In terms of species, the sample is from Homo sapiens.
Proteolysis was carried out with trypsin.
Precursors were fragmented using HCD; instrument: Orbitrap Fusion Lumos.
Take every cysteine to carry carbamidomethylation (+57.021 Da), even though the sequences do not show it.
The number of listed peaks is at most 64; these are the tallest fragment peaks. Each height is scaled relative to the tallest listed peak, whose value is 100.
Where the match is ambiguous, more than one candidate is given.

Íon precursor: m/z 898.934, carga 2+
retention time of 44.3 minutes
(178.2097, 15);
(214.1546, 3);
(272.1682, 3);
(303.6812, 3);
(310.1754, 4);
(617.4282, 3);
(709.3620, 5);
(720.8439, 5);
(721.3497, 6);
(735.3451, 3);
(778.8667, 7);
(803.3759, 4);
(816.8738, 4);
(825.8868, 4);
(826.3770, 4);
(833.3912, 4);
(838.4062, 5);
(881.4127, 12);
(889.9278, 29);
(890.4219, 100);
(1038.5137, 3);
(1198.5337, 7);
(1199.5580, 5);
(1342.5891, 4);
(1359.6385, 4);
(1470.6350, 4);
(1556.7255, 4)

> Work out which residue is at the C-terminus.
Lysine [K].

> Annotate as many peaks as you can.
214.15  a2
310.18  y2
709.36  y5
720.84  y10++
721.35  y10++ M+1
735.35  b11-H2O++
816.87  b12-H2O++
825.89  b12++
826.38  y12-NH3++
838.41  y6
889.93  prec-H2O++
890.42  prec-NH3++
1038.51  y8
1198.53  y9
1342.59  b10-NH3
1359.64  b10
1470.64  b11-NH3

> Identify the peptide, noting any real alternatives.
QLDK(+114.04)CSIERDQYK
Certainty: confident

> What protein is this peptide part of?
MORC family CW-type zinc finger protein 3 (MORC3, Q14149), residues 822 to 834.